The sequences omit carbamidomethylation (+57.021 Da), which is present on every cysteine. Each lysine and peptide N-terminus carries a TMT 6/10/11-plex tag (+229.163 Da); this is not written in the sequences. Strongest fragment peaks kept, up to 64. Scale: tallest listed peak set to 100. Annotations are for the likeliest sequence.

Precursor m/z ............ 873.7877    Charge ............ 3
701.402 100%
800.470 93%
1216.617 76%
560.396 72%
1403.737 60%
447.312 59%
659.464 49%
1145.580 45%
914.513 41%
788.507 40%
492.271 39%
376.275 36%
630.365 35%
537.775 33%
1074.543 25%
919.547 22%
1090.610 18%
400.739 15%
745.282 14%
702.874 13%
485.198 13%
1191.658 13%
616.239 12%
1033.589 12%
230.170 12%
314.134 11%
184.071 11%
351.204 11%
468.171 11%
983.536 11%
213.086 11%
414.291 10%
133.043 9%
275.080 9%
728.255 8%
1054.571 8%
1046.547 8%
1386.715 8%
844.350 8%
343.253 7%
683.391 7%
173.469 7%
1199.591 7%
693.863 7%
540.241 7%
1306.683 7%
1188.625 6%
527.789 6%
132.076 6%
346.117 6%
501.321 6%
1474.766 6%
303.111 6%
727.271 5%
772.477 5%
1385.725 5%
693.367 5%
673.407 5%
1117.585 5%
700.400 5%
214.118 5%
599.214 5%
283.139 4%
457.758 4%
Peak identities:
133.043 → imm C(cam)
213.086 → int. PD
214.118 → int. VN
230.170 → tag ion
275.080 → int. NC
303.111 → int. CAA
314.134 → int. PDT
343.253 → b1
346.117 → int. NCA
376.275 → y1
414.291 → b2
447.312 → y2
485.198 → int. PDTGN
501.321 → b3
560.396 → y3
616.239 → int. PDTGNM
630.365 → b4
659.464 → y4
673.407 → a5
683.391 → b5-H2O
693.367 → y11-H2O++
693.863 → y11-NH3++
701.402 → b5
772.477 → a6
788.507 → y5
800.470 → b6
914.513 → b7
919.547 → y6
1033.589 → y7
1046.547 → a8
1074.543 → b8
1090.610 → y8
1117.585 → a9
1145.580 → b9
1188.625 → a10
1191.658 → y9
1199.591 → b10-NH3
1216.617 → b10
1306.683 → y10
1385.725 → y11-H2O
1386.715 → y11-NH3
1403.737 → y11
1474.766 → y12
First choice: IASEAVNCAAPDTGNMEVLAK
Probability: 99%
Other contenders: none close
Modified residues: only the fixed ones
Theoretical neutral mass: 2618.3450 Da
Precursor mass error: -1.4 ppm
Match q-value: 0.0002
Protein: Dehydrogenase-like protein (CTHT_0028640, G0S7S4)
Protein's organism: Chaetomium thermophilum
Precursor neutral mass: 2618.341 Da
Order not fixed by the main ion series: none

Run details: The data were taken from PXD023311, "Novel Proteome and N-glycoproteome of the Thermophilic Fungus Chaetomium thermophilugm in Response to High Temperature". Organism: Thermochaetoides thermophila. Sample details: strain: CGMCC 3.17990; material: mycelium; medium: CCM medium; time: 3 days growth; temperature: 30, 50 and 55 °C mixed in one TMT set; fraction: 15. Protease used: trypsin. Instrument and fragmentation method: Q Exactive Plus, HCD.